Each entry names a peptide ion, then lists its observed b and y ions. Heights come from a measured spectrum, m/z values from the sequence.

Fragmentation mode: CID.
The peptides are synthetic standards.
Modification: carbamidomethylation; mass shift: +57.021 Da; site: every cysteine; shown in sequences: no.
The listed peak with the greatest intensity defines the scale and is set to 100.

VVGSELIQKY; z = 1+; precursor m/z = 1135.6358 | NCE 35
picco 438.235 int. 17 (y3)
picco 472.240 int. 13 (b5)
picco 551.319 int. 31 (y4)
picco 585.324 int. 63 (b6)
picco 664.403 int. 38 (y5)
picco 698.408 int. 90 (b7)
picco 793.445 int. 10 (y6)
picco 826.467 int. 87 (b8)
picco 880.477 int. 8 (y7)
picco 937.499 int. 100 (y8)
picco 954.562 int. 99 (b9)
picco 1036.567 int. 7 (y9)

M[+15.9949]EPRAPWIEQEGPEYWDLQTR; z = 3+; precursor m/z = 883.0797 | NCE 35
picco 259.158 int. 2 (y4²⁺)
picco 276.167 int. 7 (y2)
picco 277.085 int. 3 (b2)
picco 404.225 int. 18 (y3)
picco 409.711 int. 1 (y6²⁺)
picco 442.708 int. 2 (b7²⁺)
picco 491.243 int. 3 (y7²⁺)
picco 499.250 int. 10 (b8²⁺)
picco 517.309 int. 26 (y4)
picco 530.239 int. 5 (b4)
picco 555.764 int. 9 (y8²⁺)
picco 563.771 int. 20 (b9²⁺)
picco 601.276 int. 15 (b5)
picco 604.291 int. 60 (y9²⁺)
picco 627.800 int. 37 (b10²⁺)
picco 632.336 int. 100 (y5)
picco 692.322 int. 61 (b11²⁺)
picco 697.323 int. 11 (y11²⁺)
picco 698.329 int. 12 (b6)
picco 720.832 int. 49 (b12²⁺)
picco 761.352 int. 15 (y12²⁺)
picco 769.359 int. 7 (b13²⁺)
picco 818.416 int. 100 (y6)
picco 825.873 int. 14 (y13²⁺)
picco 833.880 int. 34 (b14²⁺)
picco 884.408 int. 7 (b7)
picco 915.412 int. 56 (b15²⁺)
picco 975.455 int. 2 (y15²⁺)
picco 981.479 int. 57 (y7)
picco 997.492 int. 60 (b8)
picco 1008.451 int. 76 (b16²⁺)
picco 1023.981 int. 18 (y16²⁺)
picco 1059.500 int. 5 (y17²⁺)
picco 1065.965 int. 35 (b17²⁺)
picco 1110.521 int. 8 (y8)
picco 1122.507 int. 56 (b18²⁺)
picco 1126.535 int. 40 (b9)
picco 1137.551 int. 1 (y18²⁺)
picco 1186.077 int. 60 (y19²⁺)
picco 1207.574 int. 81 (y9)
picco 1237.060 int. 10 (b20²⁺)
picco 1254.594 int. 19 (b10)
picco 1264.596 int. 94 (y10)
picco 1383.636 int. 37 (b11)
picco 1393.638 int. 20 (y11)
picco 1440.658 int. 39 (b12)
picco 1521.697 int. 5 (y12)
picco 1650.740 int. 3 (y13)

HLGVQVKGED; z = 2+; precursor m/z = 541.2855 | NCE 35
picco 251.150 int. 52 (b2)
picco 308.172 int. 5 (b3)
picco 320.109 int. 2 (y3)
picco 381.735 int. 2 (b7²⁺)
picco 407.240 int. 12 (b4)
picco 410.245 int. 4 (b8²⁺)
picco 448.204 int. 19 (y4)
picco 472.756 int. 4 (y9²⁺)
picco 474.767 int. 32 (b9²⁺)
picco 535.299 int. 4 (b5)
picco 547.272 int. 5 (y5)
picco 634.367 int. 36 (b6)
picco 675.331 int. 8 (y6)
picco 762.462 int. 20 (b7)
picco 774.399 int. 7 (y7)
picco 819.484 int. 2 (b8)
picco 831.421 int. 100 (y8)
picco 944.505 int. 19 (y9)
picco 948.526 int. 1 (b9)

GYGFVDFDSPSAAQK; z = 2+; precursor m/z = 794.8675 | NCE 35
picco 275.171 int. 3 (y2)
picco 278.114 int. 5 (b3)
picco 346.208 int. 6 (y3)
picco 417.246 int. 3 (y4)
picco 425.182 int. 11 (b4)
picco 504.278 int. 2 (y5)
picco 524.250 int. 18 (b5)
picco 582.780 int. 4 (y11²⁺)
picco 601.330 int. 36 (y6)
picco 639.277 int. 11 (b6)
picco 656.314 int. 5 (y12²⁺)
picco 684.825 int. 12 (y13²⁺)
picco 688.362 int. 43 (y7)
picco 766.357 int. 1 (y14²⁺)
picco 786.346 int. 37 (b7)
picco 803.389 int. 30 (y8)
picco 901.373 int. 20 (b8)
picco 950.458 int. 35 (y9)
picco 988.405 int. 16 (b9)
picco 1065.485 int. 100 (y10)
picco 1164.553 int. 50 (y11)
picco 1172.490 int. 2 (b11)
picco 1243.527 int. 8 (b12)
picco 1311.622 int. 2 (y12)
picco 1314.564 int. 7 (b13)
picco 1368.643 int. 3 (y13)
picco 1442.622 int. 8 (b14)

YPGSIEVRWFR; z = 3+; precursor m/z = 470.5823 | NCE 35
picco 261.123 int. 5 (b2)
picco 382.222 int. 34 (y5²⁺)
picco 446.743 int. 1 (y6²⁺)
picco 451.740 int. 1 (b8²⁺)
picco 503.285 int. 4 (y7²⁺)
picco 546.801 int. 5 (y8²⁺)
picco 575.312 int. 100 (y9²⁺)
picco 623.838 int. 91 (y10²⁺)
picco 647.304 int. 4 (b6)

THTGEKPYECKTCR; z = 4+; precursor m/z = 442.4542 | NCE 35
picco 175.119 int. 1 (y1)
picco 218.602 int. 2 (y3²⁺)
picco 239.114 int. 18 (b2)
picco 335.150 int. 4 (y2)
picco 340.162 int. 3 (b3)
picco 362.665 int. 31 (y5²⁺)
picco 371.832 int. 42 (y8³⁺)
picco 414.530 int. 2 (y9³⁺)
picco 427.186 int. 28 (y6²⁺)
picco 436.197 int. 8 (y3)
picco 476.552 int. 9 (y11³⁺)
picco 508.718 int. 13 (y7²⁺)
picco 510.234 int. 100 (y12³⁺)
picco 522.243 int. 5 (b9²⁺)
picco 526.226 int. 8 (b5)
picco 531.566 int. 1 (b13³⁺)
picco 555.921 int. 6 (y13³⁺)
picco 557.244 int. 56 (y8²⁺)
picco 564.292 int. 2 (y4)
picco 602.259 int. 2 (b10²⁺)
picco 621.292 int. 2 (y9²⁺)
picco 654.321 int. 3 (b6)
picco 666.306 int. 2 (b11²⁺)
picco 724.323 int. 1 (y5)
picco 853.365 int. 1 (y6)

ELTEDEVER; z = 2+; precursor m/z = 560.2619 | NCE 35
picco 175.119 int. 14 (y1)
picco 243.134 int. 10 (b2)
picco 304.162 int. 52 (y2)
picco 344.182 int. 6 (b3)
picco 388.675 int. 3 (y6²⁺)
picco 403.230 int. 44 (y3)
picco 439.199 int. 85 (y7²⁺)
picco 473.224 int. 5 (b4)
picco 495.741 int. 6 (y8²⁺)
picco 532.273 int. 42 (y4)
picco 588.251 int. 3 (b5)
picco 647.299 int. 100 (y5)
picco 717.294 int. 2 (b6)
picco 776.342 int. 45 (y6)
picco 816.362 int. 2 (b7)
picco 877.390 int. 54 (y7)
picco 945.405 int. 2 (b8)

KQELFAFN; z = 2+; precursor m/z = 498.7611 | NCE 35
picco 257.161 int. 3 (b2)
picco 280.129 int. 47 (y2)
picco 351.166 int. 36 (y3)
picco 359.200 int. 1 (b6²⁺)
picco 386.203 int. 7 (b3)
picco 432.734 int. 12 (b7²⁺)
picco 611.319 int. 7 (y5)
picco 646.356 int. 64 (b5)
picco 717.393 int. 62 (b6)
picco 740.361 int. 6 (y6)
picco 864.461 int. 100 (b7)

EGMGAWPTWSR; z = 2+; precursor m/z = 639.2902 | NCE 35
picco 262.151 int. 5 (y2)
picco 318.112 int. 1 (b3)
picco 416.709 int. 2 (y6²⁺)
picco 446.170 int. 9 (b5)
picco 448.230 int. 5 (y3)
picco 546.258 int. 6 (y9²⁺)
picco 549.278 int. 3 (y4)
picco 574.769 int. 1 (y10²⁺)
picco 632.250 int. 9 (b6)
picco 646.331 int. 100 (y5)
picco 832.410 int. 56 (y6)
picco 903.447 int. 6 (y7)
picco 960.469 int. 12 (y8)
picco 1016.429 int. 3 (b9)
picco 1103.462 int. 1 (b10)

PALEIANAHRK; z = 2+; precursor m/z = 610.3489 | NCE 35
picco 282.181 int. 24 (b3)
picco 303.214 int. 21 (y2)
picco 313.180 int. 3 (y5²⁺)
picco 348.699 int. 4 (y6²⁺)
picco 405.241 int. 8 (y7²⁺)
picco 411.224 int. 62 (b4)
picco 440.273 int. 36 (y3)
picco 459.246 int. 3 (b9²⁺)
picco 469.762 int. 17 (y8²⁺)
picco 511.310 int. 34 (y4)
picco 524.308 int. 43 (b5)
picco 526.304 int. 84 (y9²⁺)
picco 537.296 int. 63 (b10²⁺)
picco 561.823 int. 43 (y10²⁺)
picco 595.345 int. 50 (b6)
picco 625.353 int. 42 (y5)
picco 696.390 int. 100 (y6)
picco 709.388 int. 9 (b7)
picco 780.425 int. 14 (b8)
picco 809.474 int. 70 (y7)
picco 917.484 int. 26 (b9)
picco 938.517 int. 34 (y8)
picco 1051.601 int. 20 (y9)
picco 1073.585 int. 9 (b10)
picco 1122.638 int. 4 (y10)